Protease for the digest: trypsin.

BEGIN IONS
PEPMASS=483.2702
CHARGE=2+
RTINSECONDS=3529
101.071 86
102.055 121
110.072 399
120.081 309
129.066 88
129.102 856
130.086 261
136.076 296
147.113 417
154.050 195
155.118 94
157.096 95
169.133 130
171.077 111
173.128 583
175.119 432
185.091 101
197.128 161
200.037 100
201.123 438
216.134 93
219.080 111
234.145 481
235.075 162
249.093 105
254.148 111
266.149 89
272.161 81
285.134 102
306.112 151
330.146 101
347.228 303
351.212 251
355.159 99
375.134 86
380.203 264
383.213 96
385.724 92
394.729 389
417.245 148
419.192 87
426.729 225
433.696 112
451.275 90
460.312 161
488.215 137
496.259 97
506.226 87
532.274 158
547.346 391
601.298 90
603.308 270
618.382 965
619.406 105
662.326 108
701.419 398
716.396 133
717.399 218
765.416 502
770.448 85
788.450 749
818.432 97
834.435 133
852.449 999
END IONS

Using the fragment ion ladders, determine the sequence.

Neutral mass 964.526 Da (precursor m/z 483.2702, 2+).

Series: y; read from: C-terminus; start: water plus a proton (19.018):
y1 147.113: +128.095 = K
y2 234.145: +87.032 = S
y3 347.228: +113.083 = L/I
y4 460.312: +113.084 = L/I
y5 547.346: +87.034 = S
y6 618.382: +71.036 = A
y7 765.416: +147.034 = M(+15.99)
y8 852.449: +87.033 = S
Spacing between the final y ion and MH+: 113.08 = L/I

The b ladder begins at 1.007 (a proton) and is read from the N-terminus:
b2 201.123: +200.116 = possibly L/I + S, or T + V (order not shown)
b4 419.192: +218.069 = possibly A + M(+15.99), or M + S (order not shown)
b5 506.226: +87.034 = S

The match is the peptide ISM(ox)ASLLSK. Its calculated mass is 964.526 Da. The mass differences alone cannot distinguish L from I.

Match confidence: almost certain, 99%
Fragment assignments:
* 129.102 = y1-H2O+
* 130.086 = y1-NH3+
* 147.113 = y1+
* 173.128 = a2+
* 201.123 = b2+
* 216.134 = y2-H2O+
* 219.080 = int M(ox)A
* 234.145 = y2+
* 235.075 = int SM(ox)
* 254.148 = int ASL-H2O
* 272.161 = int ASL
* 306.112 = int SM(ox)A
* 330.146 = b3-H2O+
* 347.228 = y3+
* 351.212 = y7-CH4SO++
* 383.213 = y7++
* 394.729 = y8-CH4SO++
* 419.192 = b4+
* 426.729 = y8++
* 460.312 = y4+
* 488.215 = b5-H2O+
* 506.226 = b5+
* 547.346 = y5+
* 601.298 = b6-H2O+
* 618.382 = y6+
* 701.419 = y7-CH4SO+
* 765.416 = y7+
* 788.450 = y8-CH4SO+
* 834.435 = y8-H2O+
* 852.449 = y8+
Another precursor seems to contribute: M(ox)TLADIER/2 at m/z 482.74, with y1+ 175.119, y3+ 417.245, y4+ 532.274, y5+ 603.308, y6+ 716.396